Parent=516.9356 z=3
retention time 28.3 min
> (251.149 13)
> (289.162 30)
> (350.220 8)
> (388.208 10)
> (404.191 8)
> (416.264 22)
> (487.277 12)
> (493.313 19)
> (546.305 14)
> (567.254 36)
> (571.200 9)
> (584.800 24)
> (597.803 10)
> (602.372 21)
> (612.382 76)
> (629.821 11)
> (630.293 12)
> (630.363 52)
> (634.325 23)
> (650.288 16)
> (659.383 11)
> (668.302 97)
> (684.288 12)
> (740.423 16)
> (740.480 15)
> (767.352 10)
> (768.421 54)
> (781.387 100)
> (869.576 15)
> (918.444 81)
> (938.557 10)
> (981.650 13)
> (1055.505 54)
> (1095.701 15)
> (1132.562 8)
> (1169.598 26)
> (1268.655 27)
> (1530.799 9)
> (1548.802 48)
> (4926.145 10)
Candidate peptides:
- [-17.0265]-QGLVLHHLTYDNR: 80%
- [-17.0265]-QGLVLHHITYDNR: 15%
Mass alone cannot separate the I and L versions.
Annotated peaks, taking the likeliest candidate: internal-LH at 251.149 | y2 at 289.162 | internal-VLH at 350.220 | internal-LHH at 388.208 | y3 at 404.191 | internal-VLHH at 487.277 | y4 at 567.254 | y9(2+) at 584.800 | y5-18 at 650.288 | y5 at 668.302 | a7 at 740.423 | b7 at 768.421 | y6 at 781.387 | y7 at 918.444 | y8 at 1055.505 | parent at 1548.802

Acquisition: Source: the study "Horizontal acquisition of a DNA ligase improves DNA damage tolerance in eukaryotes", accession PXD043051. Origin (species): Adineta vaga. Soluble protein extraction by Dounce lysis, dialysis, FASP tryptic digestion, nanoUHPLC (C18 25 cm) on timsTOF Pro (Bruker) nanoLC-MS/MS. The sample: material: whole animal soluble protein extract. Cleavage enzyme: trypsin. Note that the instrument was timsTOF Pro.